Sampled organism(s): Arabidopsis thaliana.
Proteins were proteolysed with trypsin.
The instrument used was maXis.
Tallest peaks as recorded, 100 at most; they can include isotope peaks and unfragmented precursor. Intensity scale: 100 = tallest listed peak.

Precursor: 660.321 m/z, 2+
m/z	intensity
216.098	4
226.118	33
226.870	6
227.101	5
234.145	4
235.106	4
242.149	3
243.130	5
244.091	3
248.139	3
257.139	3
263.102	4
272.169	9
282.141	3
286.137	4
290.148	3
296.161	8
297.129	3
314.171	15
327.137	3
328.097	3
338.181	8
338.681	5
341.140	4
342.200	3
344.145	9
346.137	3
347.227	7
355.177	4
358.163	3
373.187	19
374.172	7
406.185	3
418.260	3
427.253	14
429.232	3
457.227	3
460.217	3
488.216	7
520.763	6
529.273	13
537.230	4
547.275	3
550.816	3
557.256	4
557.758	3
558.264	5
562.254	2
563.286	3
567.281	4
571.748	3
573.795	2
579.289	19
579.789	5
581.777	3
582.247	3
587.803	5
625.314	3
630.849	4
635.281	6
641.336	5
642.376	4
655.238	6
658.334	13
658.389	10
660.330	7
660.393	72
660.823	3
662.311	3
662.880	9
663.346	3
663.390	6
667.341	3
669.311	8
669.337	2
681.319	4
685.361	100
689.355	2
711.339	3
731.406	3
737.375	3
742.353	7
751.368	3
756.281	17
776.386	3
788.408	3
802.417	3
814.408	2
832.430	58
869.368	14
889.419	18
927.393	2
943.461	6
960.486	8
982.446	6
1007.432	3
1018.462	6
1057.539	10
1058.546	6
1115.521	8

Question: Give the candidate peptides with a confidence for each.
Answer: FDPQFPSQTPR
Match confidence: confident, 99%

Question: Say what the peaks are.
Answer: 685.36 [y6]; 832.43 [y7]; 373.19 [int. PQF]; 529.27 [y9^2]; 1057.54 [y9]; 272.17 [y2]; 960.49 [y8]; 488.22 [b4]; 1058.55 [y9+i]; 520.76 [y9-NH3^2]; 635.28 [b5]; 943.46 [y8-NH3]; 263.10 [b2]; 235.11 [a2]; 460.22 [a4]

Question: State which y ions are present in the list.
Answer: y2, y6, y7, y8 and y9.